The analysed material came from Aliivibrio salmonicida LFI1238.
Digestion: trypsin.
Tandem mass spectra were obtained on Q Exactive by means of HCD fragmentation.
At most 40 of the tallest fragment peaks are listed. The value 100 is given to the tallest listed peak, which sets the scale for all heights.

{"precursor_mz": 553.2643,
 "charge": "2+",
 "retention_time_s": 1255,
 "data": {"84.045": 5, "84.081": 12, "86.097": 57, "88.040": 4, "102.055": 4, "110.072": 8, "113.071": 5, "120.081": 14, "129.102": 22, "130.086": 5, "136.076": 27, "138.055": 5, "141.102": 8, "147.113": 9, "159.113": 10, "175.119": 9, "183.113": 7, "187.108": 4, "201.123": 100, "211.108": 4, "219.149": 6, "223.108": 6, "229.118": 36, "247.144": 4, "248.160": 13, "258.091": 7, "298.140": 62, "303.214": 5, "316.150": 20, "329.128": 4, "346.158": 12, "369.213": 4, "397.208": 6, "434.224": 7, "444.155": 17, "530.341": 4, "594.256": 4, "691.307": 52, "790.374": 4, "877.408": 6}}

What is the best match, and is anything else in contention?
DLSVPC(cam)ADTK
Confidence: firm

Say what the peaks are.
147.113 = y1, 248.160 = y2, 434.224 = y4, 594.256 = y5, 691.307 = y6, 346.158 = y6^2, 790.374 = y7, 877.408 = y8, 229.118 = b2, 316.150 = b3, 129.102 = y1-H2O, 130.086 = y1-NH3, 211.108 = b2-H2O, 298.140 = b3-H2O, 397.208 = b4-H2O, 88.040 = a1, 201.123 = a2, 159.113 = int. SV-CO, 187.108 = int. SV, 258.091 = int. PC(cam), 329.128 = int. PC(cam)A, 444.155 = int. PC(cam)AD, 84.081 = imm(K-NH3), 86.097 = imm(L/I)

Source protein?
Chaperonin GroEL (groL1, B6ENX0), residues 133 to 142.